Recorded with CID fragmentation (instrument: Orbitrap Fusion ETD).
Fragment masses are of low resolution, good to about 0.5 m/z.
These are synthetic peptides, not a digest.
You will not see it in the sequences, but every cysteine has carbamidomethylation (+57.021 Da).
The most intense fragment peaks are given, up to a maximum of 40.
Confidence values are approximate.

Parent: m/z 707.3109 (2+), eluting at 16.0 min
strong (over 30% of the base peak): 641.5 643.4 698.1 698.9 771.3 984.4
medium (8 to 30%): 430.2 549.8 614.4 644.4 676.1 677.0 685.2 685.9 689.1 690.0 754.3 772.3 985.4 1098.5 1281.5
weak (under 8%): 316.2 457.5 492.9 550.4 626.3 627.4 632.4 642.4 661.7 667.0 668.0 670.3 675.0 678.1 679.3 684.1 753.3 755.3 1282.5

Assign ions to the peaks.
y6	643.4
y9 +PDE	984.4
y9 2+	492.9
y10 +N	1098.5
y10 2+	549.8
y11 2+ +E	614.4
b3 +DAE	316.2
b4 +N	430.2
b7 +PDE	771.3
b12	1281.5
b12 2+	641.5
y6-NH3	626.3
b7-H2O	753.3
b7-NH3	754.3
parent-H2O 2+	698.1
y6 isotope	644.4
b7 isotope	772.3
y9 isotope	985.4
b12 isotope	1282.5

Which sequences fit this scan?
DAENPDEPKEGVN (0.99)

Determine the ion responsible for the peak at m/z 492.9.
m/z 492.9 is assigned as y9 2+, that is, the last 9 residues (PDEPKEGVN), charge 2+.

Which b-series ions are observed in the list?
b3, b4, b7 and b12.